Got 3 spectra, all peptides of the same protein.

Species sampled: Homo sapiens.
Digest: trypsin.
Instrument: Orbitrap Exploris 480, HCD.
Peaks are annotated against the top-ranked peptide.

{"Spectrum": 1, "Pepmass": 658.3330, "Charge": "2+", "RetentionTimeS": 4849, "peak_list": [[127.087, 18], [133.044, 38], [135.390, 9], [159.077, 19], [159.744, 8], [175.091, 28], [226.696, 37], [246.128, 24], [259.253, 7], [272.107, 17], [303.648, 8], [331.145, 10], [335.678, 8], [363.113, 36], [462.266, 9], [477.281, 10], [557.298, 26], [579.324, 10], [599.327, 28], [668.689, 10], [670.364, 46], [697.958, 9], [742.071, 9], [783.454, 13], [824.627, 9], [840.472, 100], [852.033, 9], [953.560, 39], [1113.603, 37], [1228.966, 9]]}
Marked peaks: 462.27 = y4, 599.33 = y5, 670.36 = y6, 783.45 = y7, 840.47 = y8, 953.56 = y9, 477.28 = y9^2, 1113.60 = y10, 557.30 = y10^2, 363.11 = b3, 175.09 = a2, 331.15 = int. C(cam)LG, 133.04 = C(cam) immonium
First choice: AMC(cam)LGLAHSLSR
How sure: high
Other contenders: n/a

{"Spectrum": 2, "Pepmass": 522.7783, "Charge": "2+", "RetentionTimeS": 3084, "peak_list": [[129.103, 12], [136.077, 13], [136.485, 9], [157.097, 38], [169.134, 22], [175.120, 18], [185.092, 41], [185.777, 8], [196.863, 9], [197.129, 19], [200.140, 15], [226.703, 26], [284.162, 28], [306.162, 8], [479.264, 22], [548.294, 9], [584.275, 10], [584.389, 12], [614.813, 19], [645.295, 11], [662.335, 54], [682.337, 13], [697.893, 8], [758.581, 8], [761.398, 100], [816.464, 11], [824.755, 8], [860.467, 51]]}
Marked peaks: 175.12 = y1, 306.16 = y2, 548.29 = y4, 662.34 = y5, 761.40 = y6, 860.47 = y7, 479.26 = y8^2, 185.09 = b2, 284.16 = b3, 645.30 = y5-17, 157.10 = a2, 169.13 = int. PV-28, 197.13 = int. PV
First choice: SPVVNELMR
How sure: high
Other contenders: n/a

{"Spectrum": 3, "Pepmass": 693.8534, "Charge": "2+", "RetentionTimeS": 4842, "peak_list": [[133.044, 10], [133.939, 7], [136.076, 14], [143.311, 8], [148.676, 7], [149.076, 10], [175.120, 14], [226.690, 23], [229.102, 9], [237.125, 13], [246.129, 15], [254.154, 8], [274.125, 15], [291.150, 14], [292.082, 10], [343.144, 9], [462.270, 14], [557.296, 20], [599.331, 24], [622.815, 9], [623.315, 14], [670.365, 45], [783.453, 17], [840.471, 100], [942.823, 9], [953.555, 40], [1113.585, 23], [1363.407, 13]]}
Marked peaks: 175.12 = y1, 462.27 = y4, 599.33 = y5, 670.37 = y6, 783.45 = y7, 840.47 = y8, 953.56 = y9, 1113.59 = y10, 557.30 = y10^2, 622.82 = y11^2, 274.13 = b3, 246.13 = a3, 292.08 = int. MC(cam), 133.04 = C(cam) immonium, 623.32 = y11^2 isotope
First choice: AAMC(cam)LGLAHSLSR
How sure: high
Other contenders: n/a

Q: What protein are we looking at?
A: Nucleolar protein 58 (NOP58, Q9Y2X3).

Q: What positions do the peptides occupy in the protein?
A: SPVVNELMR (109-117), AAMCLGLAHSLSR (136-148), AMCLGLAHSLSR (137-148).

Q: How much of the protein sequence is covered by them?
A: They cover 4% of the protein, 22 of its 529 residues.